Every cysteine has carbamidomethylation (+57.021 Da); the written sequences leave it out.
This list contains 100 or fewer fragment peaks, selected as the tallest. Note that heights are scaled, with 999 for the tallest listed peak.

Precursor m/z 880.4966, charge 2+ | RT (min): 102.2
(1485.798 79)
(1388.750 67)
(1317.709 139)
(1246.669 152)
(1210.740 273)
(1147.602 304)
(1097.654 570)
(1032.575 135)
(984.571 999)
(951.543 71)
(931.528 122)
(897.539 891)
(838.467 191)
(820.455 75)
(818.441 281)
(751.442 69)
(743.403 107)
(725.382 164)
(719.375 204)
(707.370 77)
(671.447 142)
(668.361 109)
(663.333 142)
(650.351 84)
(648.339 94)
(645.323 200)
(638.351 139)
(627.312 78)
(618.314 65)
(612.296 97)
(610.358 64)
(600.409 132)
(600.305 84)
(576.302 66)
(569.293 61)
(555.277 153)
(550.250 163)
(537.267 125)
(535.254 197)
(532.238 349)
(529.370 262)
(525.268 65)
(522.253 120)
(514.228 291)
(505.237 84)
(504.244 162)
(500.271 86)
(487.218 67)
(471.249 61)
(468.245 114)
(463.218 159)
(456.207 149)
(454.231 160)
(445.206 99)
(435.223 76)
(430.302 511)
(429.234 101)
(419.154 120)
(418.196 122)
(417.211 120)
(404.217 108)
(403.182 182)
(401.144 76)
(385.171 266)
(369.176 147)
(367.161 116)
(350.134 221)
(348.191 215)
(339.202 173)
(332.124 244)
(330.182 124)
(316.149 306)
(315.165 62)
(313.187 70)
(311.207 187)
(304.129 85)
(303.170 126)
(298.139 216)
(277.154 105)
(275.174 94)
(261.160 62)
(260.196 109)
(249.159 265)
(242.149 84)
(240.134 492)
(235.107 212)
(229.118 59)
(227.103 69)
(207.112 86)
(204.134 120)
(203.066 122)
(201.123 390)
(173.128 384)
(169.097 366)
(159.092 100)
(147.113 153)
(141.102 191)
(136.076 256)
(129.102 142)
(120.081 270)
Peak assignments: 147.11 (y1), 260.20 (y2), 430.30 (y4), 529.37 (y5), 600.41 (y6), 671.45 (y7), 897.54 (y9), 984.57 (y10), 1097.65 (y11), 1210.74 (y12), 201.12 (b2), 316.15 (b3), 403.18 (b4), 550.25 (b5), 663.33 (b6), 129.10 (y1-H2O), 298.14 (b3-H2O), 385.17 (b4-H2O), 532.24 (b5-H2O), 645.32 (b6-H2O), 173.13 (a2), 522.25 (a5), 242.15 (internal AAV), 330.18 (internal SFL-H2O), 332.12 (internal DSF-H2O), 348.19 (internal SFL), 350.13 (internal DSF), 369.18 (internal PEAA), 463.22 (internal LDSF), 468.25 (internal PEAAV), 525.27 (internal PEAAVG), 120.08 (immonium F)
Top candidate: SLDSFLLSPEAAVGLLK (very strong)
Modified residues: none | Elemental formula: C81H134N18O25 | Backbone bonds with an ion: 13 of 16 | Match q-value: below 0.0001 | From protein: Transportin-3 (TNPO3, Q9Y5L0) | Organism: Homo sapiens | Order not shown by the fragments: S1-L2, P9-E10, G14-L15
Probable second peptide in the scan: LYPAAVDTIVAIMAEGK, 2+, precursor 881.48. Ions: 204.13 (y2), 277.15 (b2), 535.25 (y5), 648.34 (y6), 719.38 (y7), 818.44 (y8), 931.53 (y9), 1032.58 (y10), 1147.60 (y11), 1246.67 (y12), 1317.71 (y13), 1388.75 (y14), 1485.80 (y15)

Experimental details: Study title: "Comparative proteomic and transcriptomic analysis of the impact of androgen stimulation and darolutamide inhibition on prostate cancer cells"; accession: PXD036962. The material is from Homo sapiens. Sample details: strain: VCaP; material: prostate cancer cell line. Digestion was done with trypsin. Instrument: Q Exactive Plus; fragmentation: HCD.